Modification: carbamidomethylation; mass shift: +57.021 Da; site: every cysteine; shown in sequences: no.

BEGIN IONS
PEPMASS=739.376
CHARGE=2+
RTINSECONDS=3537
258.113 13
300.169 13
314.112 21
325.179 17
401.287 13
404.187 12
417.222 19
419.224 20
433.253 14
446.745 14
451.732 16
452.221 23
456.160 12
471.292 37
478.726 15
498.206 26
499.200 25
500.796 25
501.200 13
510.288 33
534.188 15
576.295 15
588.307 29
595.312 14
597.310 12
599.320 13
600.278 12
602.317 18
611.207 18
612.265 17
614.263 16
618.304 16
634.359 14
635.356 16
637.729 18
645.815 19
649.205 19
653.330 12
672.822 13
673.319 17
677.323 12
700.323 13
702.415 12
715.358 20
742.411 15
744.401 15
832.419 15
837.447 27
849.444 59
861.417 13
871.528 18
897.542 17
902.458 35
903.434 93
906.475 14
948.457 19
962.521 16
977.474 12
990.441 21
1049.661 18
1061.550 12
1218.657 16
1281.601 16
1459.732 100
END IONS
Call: QMAANISQYPNLK
Assignment confidence: 90%
Alternative assignments: none in contention
Elemental formula: C64H104N18O20S
Monoisotopic mass: 1476.7395 Da
Share of listed intensity explained: 19%
Cleavages seen: 5 of 12
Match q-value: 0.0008
Measured neutral mass: 1476.737 Da
Stretches of unproven order: Q1-M2, A3-N5, S7-Q8, P10-K13
Identified fragments: b3-NH3 (314.11) | y4 (471.29) | b5-H2O (498.21) | b5-NH3 (499.20) | y5 (634.36) | y7-NH3 (832.42) | y7 (849.44) | y8 (962.52) | b9-NH3 (990.44) | y11 (1218.66)

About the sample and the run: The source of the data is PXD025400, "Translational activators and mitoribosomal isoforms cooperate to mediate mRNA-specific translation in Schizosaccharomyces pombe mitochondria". Taxon: Schizosaccharomyces pombe 927. Sample conditions: material: mitochondria; extract: anti-cMyc immunoprecipitate. Proteins were subjected to digestion with trypsin. Acquired on timsTOF Pro.